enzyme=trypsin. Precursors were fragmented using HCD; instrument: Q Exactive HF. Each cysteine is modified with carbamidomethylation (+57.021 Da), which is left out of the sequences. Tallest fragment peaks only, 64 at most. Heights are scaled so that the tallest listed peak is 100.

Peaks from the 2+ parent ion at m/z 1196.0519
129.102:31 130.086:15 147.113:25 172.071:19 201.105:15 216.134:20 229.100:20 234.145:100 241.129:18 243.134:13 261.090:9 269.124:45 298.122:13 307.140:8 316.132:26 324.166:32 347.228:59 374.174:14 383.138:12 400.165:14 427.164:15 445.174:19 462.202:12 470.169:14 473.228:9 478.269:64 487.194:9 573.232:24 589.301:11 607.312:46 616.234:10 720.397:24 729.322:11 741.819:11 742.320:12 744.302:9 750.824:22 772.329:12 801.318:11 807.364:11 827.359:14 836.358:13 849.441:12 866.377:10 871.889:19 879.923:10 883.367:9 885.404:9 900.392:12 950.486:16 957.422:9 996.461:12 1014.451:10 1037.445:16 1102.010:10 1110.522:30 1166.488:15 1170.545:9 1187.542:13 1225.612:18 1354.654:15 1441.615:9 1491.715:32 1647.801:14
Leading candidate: GNPMSEQGVHEFQTEIEMLSK (very high, 99%)
Modifications: none
Calculated monoisotopic mass: 2390.0882 Da
Error: +0.4 ppm
Share of listed intensity explained: 81%
Bond coverage: 18 of 20
Order not shown by the fragments: G1-N2, F12-Q13
Fragment assignments: 147.11 -> y1, 234.15 -> y2, 347.23 -> y3, 478.27 -> y4, 607.31 -> y5, 720.40 -> y6, 849.44 -> y7, 950.49 -> y8, 1225.61 -> y10, 1354.65 -> y11, 1491.72 -> y12, 1647.80 -> y14, 1110.52 -> y19++, 172.07 -> b2, 269.12 -> b3, 400.17 -> b4, 487.19 -> b5, 616.23 -> b6, 744.30 -> b7, 801.32 -> b8, 900.39 -> b9, 1037.45 -> b10, 1166.49 -> b11, 1441.62 -> b13, 836.36 -> b15++, 957.42 -> b17++, 129.10 -> y1-H2O, 130.09 -> y1-NH3, 216.13 -> y2-H2O, 589.30 -> y5-H2O, 879.92 -> y15-NH3++, 1102.01 -> y19-NH3++, 383.14 -> b4-NH3, 470.17 -> b5-NH3, 883.37 -> b9-NH3, 827.36 -> b15-H2O++, 241.13 -> a3, 1187.54 -> parent-NH3++, 201.11 -> internal-PM-CO, 229.10 -> internal-PM, 243.13 -> internal-EI, 261.09 -> internal-EM, 298.12 -> internal-PMS-H2O, 316.13 -> internal-PMS, 374.17 -> internal-IEM, 445.17 -> internal-PMSE, 573.23 -> internal-PMSEQ